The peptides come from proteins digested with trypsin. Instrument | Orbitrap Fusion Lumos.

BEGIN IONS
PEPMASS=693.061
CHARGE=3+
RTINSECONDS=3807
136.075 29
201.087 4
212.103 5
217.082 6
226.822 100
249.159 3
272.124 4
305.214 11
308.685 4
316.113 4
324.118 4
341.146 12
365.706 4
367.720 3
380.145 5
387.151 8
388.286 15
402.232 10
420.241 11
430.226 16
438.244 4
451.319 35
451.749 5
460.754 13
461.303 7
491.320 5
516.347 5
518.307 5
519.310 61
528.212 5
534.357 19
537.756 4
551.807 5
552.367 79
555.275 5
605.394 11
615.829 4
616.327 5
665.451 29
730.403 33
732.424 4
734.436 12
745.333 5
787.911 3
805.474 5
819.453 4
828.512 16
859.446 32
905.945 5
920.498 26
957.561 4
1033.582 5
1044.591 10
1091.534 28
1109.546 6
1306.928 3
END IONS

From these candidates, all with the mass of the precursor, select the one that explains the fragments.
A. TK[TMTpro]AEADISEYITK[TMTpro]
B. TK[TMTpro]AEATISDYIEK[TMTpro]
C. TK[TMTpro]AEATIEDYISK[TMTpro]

A
The matched b and y ions number 14 for A, 6 for B and 6 for C.

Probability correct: 0.99
Peak labels: 451.319 [y1]; 552.367 [y2]; 665.451 [y3]; 828.512 [y4]; 957.561 [y5]; 1044.591 [y6]; 534.357 [b2]; 605.394 [b3]; 734.436 [b4]; 367.720 [b4++]; 805.474 [b5]; 920.498 [b6]; 460.754 [b6++]; 1033.582 [b7]; 516.347 [b2-H2O]; 451.749 [b6-H2O++]; 551.807 [b8-H2O++]; 616.327 [b9-H2O++]; 201.087 [int AE]; 217.082 [int SE]; 272.124 [int AEA]; 316.113 [int EAD]; 380.145 [int SEY]; 387.151 [int AEAD]; 136.075 [imm(Y)]; 305.214 [whole tag]